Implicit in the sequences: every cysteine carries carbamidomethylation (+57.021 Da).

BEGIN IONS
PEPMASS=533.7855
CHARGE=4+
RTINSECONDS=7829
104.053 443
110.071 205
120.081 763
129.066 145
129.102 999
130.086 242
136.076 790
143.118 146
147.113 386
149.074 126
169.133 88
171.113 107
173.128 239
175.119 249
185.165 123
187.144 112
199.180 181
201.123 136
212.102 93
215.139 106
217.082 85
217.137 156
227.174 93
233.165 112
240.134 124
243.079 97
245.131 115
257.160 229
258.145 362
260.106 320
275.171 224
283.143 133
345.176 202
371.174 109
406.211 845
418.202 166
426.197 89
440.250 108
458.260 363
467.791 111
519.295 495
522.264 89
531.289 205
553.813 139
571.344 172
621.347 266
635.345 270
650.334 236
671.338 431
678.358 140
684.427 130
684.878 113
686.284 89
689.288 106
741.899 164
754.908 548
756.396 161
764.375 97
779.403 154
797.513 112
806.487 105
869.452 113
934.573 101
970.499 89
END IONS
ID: TDKIILIHN[Deamidated]GYVNMIMQK (high)
Precursor error: -1.9 ppm; Explained intensity: 60%; Order not fixed by the main ion series: T1-D2, N9-G10
Fragment assignments: y1 147.113 | y2 275.171 | y3 406.211 | y4 519.295 | y5 650.334 | y6 764.375 | b2 217.082 | b3 345.176 | b4 458.260 | b5 571.344 | b6 684.427 | b7 797.513 | b8 934.573 | b8 2+ 467.791 | b10 2+ 553.813 | b11 2+ 635.345 | b12 2+ 684.878 | b13 2+ 741.899 | y1-H2O 129.102 | y1-NH3 130.086 | y2-H2O 257.160 | y2-NH3 258.145 | b4-H2O 440.250 | int II-CO 199.180 | int MI-CO 217.137 | int II 227.174 | int MI 245.131 | int MQ 260.106 | immonium M 104.053 | immonium H 110.071 | immonium Y 136.076

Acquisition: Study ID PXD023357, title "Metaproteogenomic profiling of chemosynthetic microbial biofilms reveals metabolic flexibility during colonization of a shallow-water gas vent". Experimental condition: organism: microbial mat metagenome (Epsilon- and Gammaproteobacteria); material: filamentous microbial biofilm; setting: shallow-water marine gas vent, about 3 m depth; extract: total protein, Laemmli buffer and urea, in-gel trypsin digest; method: label-free nanoLC-MS/MS, C18, Q Exactive HF, data-dependent acquisition. Enzyme: trypsin.